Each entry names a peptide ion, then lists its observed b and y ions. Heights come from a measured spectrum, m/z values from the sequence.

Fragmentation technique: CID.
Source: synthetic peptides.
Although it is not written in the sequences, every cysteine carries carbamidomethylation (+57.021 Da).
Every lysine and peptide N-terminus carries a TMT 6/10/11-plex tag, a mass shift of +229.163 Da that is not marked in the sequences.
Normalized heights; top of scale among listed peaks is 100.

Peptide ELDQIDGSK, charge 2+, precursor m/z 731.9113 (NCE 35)
520.329 = 100.0 [y3]
376.276 = 77.0 [y1]
587.324 = 70.0 [b3]
943.493 = 47.0 [b6]
635.356 = 31.0 [y4]
876.499 = 26.0 [y6]
715.382 = 23.0 [b4]
1087.547 = 18.0 [b8]
359.213 = 14.0 [b1]
1104.610 = 13.0 [y8]
472.297 = 11.0 [b2]
748.440 = 11.0 [y5]
828.466 = 10.0 [b5]
991.526 = 8.0 [y7]
463.308 = 4.0 [y2]
552.809 = 3.0 [y8^2+]
318.182 = 2.0 [y4^2+]
1000.515 = 2.0 [b7]

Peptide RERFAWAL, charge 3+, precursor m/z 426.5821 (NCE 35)
389.218 = 100.0 [y3]
573.822 = 58.0 [b7^2+]
538.304 = 20.0 [b6^2+]
445.264 = 7.0 [b5^2+]
132.102 = 5.0 [y1]
515.314 = 4.0 [b2]
203.139 = 3.0 [y2]
258.161 = 3.0 [b2^2+]
336.211 = 2.0 [b3^2+]
409.745 = 2.0 [b4^2+]
382.216 = 1.0 [y6^2+]
763.425 = 1.0 [y6]

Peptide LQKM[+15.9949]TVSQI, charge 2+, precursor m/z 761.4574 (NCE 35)
695.910 = 100.0 [b8^2+]
588.365 = 79.3 [b6^2+]
631.881 = 57.1 [b7^2+]
538.831 = 41.3 [b5^2+]
343.254 = 20.6 [b1]
1179.661 = 15.9 [y8]
471.313 = 14.3 [b2]
547.309 = 14.3 [y5]
828.571 = 14.3 [b3]
488.307 = 11.1 [b4^2+]
1175.722 = 11.1 [b6]
694.344 = 9.5 [y6]
1051.602 = 9.5 [y7]
347.193 = 6.3 [y3]
1262.754 = 6.3 [b7]
975.606 = 4.8 [b4]
1076.654 = 4.8 [b5]
260.160 = 1.6 [y2]
526.305 = 1.6 [y7^2+]

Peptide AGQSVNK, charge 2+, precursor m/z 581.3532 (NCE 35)
376.276 = 100.0 [y1]
861.499 = 78.9 [y6]
490.319 = 67.3 [y2]
676.419 = 63.5 [y4]
486.287 = 53.9 [b3]
786.431 = 46.1 [b6]
804.478 = 46.1 [y5]
301.207 = 36.5 [b1]
672.388 = 28.9 [b5]
358.229 = 21.2 [b2]
589.387 = 15.4 [y3]
402.742 = 3.8 [y5^2+]
431.253 = 3.8 [y6^2+]

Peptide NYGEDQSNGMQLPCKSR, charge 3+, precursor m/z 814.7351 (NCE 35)
876.492 = 100.0 [y5]
1134.543 = 43.2 [b16^2+]
693.341 = 40.7 [b4]
968.464 = 35.8 [y15^2+]
808.367 = 32.1 [b5]
779.440 = 29.6 [y4]
1049.996 = 29.6 [y16^2+]
989.576 = 24.7 [y6]
875.432 = 23.5 [y13^2+]
344.213 = 21.0 [b1]
438.750 = 19.8 [y5^2+]
653.352 = 19.8 [y9^2+]
507.276 = 16.1 [b2]
936.426 = 16.1 [b6]
559.321 = 14.8 [y7^2+]
710.374 = 13.6 [y10^2+]
495.292 = 12.3 [y6^2+]
1137.501 = 12.3 [b8]
1194.522 = 12.3 [b9]
753.890 = 11.1 [y11^2+]
1023.458 = 11.1 [b7]
1325.563 = 11.1 [b10]
564.298 = 9.9 [b3]
1117.635 = 9.9 [y7]
1091.027 = 8.6 [b15^2+]
624.841 = 7.4 [y8^2+]
817.919 = 7.4 [y12^2+]
939.954 = 7.4 [y14^2+]
1248.675 = 6.2 [y8]
1305.697 = 6.2 [y9]
1453.622 = 6.2 [b11]
1566.706 = 6.2 [b12]
619.409 = 4.9 [y3]
1506.772 = 3.7 [y11]
262.151 = 1.2 [y2]
310.208 = 1.2 [y3^2+]
1419.740 = 1.2 [y10]